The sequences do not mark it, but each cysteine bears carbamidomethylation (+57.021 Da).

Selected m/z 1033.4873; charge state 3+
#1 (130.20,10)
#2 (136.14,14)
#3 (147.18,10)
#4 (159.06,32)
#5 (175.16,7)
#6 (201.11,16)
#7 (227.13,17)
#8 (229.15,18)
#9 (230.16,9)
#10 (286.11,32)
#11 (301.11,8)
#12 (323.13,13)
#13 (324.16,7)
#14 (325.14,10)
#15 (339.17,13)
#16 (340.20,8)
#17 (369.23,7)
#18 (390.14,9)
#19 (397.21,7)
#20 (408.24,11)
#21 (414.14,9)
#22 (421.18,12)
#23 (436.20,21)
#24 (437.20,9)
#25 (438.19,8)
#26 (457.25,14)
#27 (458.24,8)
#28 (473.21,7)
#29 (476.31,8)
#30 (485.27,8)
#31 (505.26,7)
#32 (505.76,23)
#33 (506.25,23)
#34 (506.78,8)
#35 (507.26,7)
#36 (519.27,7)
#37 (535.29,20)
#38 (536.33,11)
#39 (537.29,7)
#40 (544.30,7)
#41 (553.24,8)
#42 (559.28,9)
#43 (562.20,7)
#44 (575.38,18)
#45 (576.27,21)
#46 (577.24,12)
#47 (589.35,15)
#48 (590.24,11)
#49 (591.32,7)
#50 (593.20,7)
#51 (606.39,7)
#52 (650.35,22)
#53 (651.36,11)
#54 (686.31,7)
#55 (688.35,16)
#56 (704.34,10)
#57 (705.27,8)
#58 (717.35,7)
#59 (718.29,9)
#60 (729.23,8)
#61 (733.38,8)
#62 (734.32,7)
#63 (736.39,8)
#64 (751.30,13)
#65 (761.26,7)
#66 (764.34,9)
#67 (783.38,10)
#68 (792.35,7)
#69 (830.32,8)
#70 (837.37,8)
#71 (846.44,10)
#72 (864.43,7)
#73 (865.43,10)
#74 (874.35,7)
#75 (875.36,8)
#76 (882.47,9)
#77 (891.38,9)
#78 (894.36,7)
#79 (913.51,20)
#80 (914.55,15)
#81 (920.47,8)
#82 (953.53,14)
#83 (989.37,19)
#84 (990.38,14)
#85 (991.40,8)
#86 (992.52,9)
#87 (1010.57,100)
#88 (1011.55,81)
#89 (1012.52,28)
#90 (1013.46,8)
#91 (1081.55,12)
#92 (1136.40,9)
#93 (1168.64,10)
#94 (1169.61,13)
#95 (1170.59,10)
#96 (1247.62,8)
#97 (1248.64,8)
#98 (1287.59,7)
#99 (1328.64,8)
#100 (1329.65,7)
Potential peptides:
1. DLGYPEYADQGLDFWCSAPPQIVDTIK	very likely
Modified residues: only the fixed ones
Theoretical neutral mass: 3097.4379 Da
Precursor mass error: +0.7 ppm
Matched intensity: 37%
Bonds covered: 11 of 26
Protein match: Long-chain acyl-[acyl-carrier-protein] reductase (Tery_2279, Q112R9)
Residues: 20-46
Species: Trichodesmium erythraeum
Observed mass: 3097.440 Da
Residues whose order the peaks leave open: D1-L2, Y4-W15, P20-Q21, D24-I26
Annotation: 1010.57 -> y9+, 1011.55 -> y9+ isotope, 286.11 -> b3+, 159.06 -> W immonium, 505.76 -> y9++, 913.51 -> y8+, 229.15 -> b2+, 575.38 -> y5+, 688.35 -> y6+, 201.11 -> a2+, 136.14 -> Y immonium, 457.25 -> y8++, 1081.55 -> y10+, 421.18 -> a4+, 147.18 -> y1+, 1168.64 -> y11+, 992.52 -> y9-H2O+, 891.38 -> b8-H2O+, 476.31 -> y4+, 1328.64 -> y12+, 1329.65 -> y12+ isotope

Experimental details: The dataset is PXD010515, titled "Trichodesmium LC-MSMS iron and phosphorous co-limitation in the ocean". Taxonomy: Trichodesmium erythraeum IMS101. Peptides were generated by digestion with trypsin. MS instrument: Orbitrap Fusion. Fragment tolerance: 0.5 m/z.